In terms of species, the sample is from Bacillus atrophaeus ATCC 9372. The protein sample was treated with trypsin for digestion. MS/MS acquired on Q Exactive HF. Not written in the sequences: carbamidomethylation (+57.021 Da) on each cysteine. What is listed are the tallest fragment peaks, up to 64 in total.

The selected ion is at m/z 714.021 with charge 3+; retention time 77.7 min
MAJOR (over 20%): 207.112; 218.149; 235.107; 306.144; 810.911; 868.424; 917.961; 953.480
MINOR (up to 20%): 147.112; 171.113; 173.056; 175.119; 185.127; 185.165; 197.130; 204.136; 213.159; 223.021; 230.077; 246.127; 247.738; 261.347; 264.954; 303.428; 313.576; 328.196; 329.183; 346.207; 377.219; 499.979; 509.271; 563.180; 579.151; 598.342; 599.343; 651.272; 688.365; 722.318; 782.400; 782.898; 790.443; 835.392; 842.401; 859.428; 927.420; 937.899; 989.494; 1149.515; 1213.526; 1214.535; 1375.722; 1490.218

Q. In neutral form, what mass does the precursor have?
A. 2139.041 Da, which is the difference m/z − 1.00728 multiplied by 3.

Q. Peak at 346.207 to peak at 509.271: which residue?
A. Taking the difference yields 163.064, in agreement with tyrosine (Y), residue mass 163.063.

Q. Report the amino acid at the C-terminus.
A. Lysine [K].

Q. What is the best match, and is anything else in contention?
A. YAAVDGGMSDNIRPALYQAK, 99%

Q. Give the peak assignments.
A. y1+ (147.11), internal AV (171.11), internal DG (173.06), internal AL (185.13), a2+ (207.11), y2+ (218.15), internal DN (230.08), b2+ (235.11), b3+ (306.14), y3-H2O+ (328.20), y3-NH3+ (329.18), y3+ (346.21), y4+ (509.27), y12++ (688.37), y14++ (782.40), y14++ isotope (782.90), y7+ (790.44), y15++ (810.91), y16++ (868.42), y17++ (917.96), y18++ (953.48), y12+ (1375.72)

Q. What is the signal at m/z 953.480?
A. m/z 953.480 = y18++; the last 18 residues (AVDGGMSDNIRPALYQAK), charge 2+.